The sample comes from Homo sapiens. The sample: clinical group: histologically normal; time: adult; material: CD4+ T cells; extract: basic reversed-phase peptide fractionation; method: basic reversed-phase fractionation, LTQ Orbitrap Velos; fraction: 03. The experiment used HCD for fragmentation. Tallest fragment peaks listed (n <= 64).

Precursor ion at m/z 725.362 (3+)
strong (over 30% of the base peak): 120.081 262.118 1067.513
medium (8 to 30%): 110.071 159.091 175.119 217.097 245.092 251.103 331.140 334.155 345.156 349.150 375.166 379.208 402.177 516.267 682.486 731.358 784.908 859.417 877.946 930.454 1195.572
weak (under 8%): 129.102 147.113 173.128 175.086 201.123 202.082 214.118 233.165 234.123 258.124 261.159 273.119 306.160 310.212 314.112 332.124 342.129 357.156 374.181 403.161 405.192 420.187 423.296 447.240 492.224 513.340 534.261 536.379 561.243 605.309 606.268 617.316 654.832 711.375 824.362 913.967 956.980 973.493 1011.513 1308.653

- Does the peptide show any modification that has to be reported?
  None.

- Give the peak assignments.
  175.119 → y(1)
379.208 → y(3)
516.267 → y(4)
617.316 → y(5)
731.358 → y(6)
859.417 → y(7)
930.454 → y(8)
1067.513 → y(9)
534.261 → y(9)++
1195.572 → y(10)
1308.653 → y(11)
654.832 → y(11)++
711.375 → y(12)++
784.908 → y(13)++
877.946 → y(14)++
956.980 → y(16)++
262.118 → b(2)
349.150 → b(3)
420.187 → b(4)
606.268 → b(5)
245.092 → b(2)-NH3
331.140 → b(3)-H2O
332.124 → b(3)-NH3
402.177 → b(4)-H2O
403.161 → b(4)-NH3
234.123 → a(2)
202.082 → internal-NS
233.165 → internal-FL-CO
258.124 → internal-AW
261.159 → internal-FL
273.119 → internal-NSA
306.160 → internal-WF-CO
334.155 → internal-WF
345.156 → internal-SAW
405.192 → internal-AWF
447.240 → internal-WFL
492.224 → internal-SAWF
110.071 → imm. H
120.081 → imm. F
159.091 → imm. W

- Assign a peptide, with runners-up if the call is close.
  {"FNSAWFLLQHAQNTHGFR": "99%"}

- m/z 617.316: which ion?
  The ion at m/z 617.316 is y(5), corresponding to the last 5 residues (THGFR), charge 1+.